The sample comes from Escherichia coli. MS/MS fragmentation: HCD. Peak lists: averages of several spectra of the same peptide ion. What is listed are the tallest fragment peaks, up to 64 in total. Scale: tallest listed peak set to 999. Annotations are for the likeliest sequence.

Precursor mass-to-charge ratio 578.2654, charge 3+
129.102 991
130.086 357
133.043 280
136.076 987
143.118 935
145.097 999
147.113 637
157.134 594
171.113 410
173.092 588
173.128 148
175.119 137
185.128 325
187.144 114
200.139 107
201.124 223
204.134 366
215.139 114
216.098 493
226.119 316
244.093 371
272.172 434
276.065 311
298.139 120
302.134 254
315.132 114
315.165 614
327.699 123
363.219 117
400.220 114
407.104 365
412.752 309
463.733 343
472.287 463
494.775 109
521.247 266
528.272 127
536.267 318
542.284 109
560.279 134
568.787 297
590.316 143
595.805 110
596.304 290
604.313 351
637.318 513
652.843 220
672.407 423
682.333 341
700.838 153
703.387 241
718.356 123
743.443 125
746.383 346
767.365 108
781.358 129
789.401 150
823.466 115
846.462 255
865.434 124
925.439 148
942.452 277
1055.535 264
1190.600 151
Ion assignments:
mz,ion
145.097,a2
129.102,y1-18
147.113,y1
173.092,b2
407.104,internal C(cam)DM
130.086,y1-17
604.313,y5
133.043,C(cam) immonium
942.452,y8
1055.535,y9
700.838,y12(2+)
528.272,y9(2+)
718.356,y6
Candidate peptides:
1. ATC(cam)DMVISHNPQMTK [high]
Modified residues: carbamidomethylation on C3
Chemical formula: C70H117N21O24S3
Calculated mass: 1731.7742 Da
Share of listed intensity explained: 28%
Cleavages seen: 7 of 14
Order not fixed by the main ion series: A1-T2, D4-V6, S8-H9, P11-T14